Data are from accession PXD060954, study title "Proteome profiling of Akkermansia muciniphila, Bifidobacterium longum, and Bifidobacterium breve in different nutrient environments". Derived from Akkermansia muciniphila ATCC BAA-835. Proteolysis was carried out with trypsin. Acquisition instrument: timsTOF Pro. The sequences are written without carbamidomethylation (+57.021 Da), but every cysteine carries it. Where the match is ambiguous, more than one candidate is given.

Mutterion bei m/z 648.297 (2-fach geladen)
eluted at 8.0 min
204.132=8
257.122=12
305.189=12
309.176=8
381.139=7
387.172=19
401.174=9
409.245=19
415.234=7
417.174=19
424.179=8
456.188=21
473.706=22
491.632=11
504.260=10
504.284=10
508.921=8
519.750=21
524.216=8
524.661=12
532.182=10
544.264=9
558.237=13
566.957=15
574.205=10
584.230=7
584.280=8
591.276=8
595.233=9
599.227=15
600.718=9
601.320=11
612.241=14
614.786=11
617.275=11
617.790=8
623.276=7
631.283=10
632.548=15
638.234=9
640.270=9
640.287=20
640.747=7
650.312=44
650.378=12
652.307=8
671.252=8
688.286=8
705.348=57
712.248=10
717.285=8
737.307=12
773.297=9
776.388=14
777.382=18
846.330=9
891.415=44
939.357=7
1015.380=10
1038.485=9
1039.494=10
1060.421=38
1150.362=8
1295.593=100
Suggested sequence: EQFDASNAQTGK - 99%
Elemental formula: C53H82N16O22 | Theoretical neutral mass: 1294.5790 Da | Intensity explained: 24% | Bond coverage: 6 of 11 | Protein: Outer membrane autotransporter barrel domain protein (Amuc_0687, B2UPY9) | Neutral mass: 1294.579 Da
Marked peaks:
204.132	y2
387.172	b3-H2O
401.174	internal SNAQ
415.234	y4-H2O
504.284	y5
519.750	y10++
574.205	b5-NH3
705.348	y7
776.388	y8
846.330	b8-NH3
891.415	y9
1038.485	y10
1039.494	y10 M+1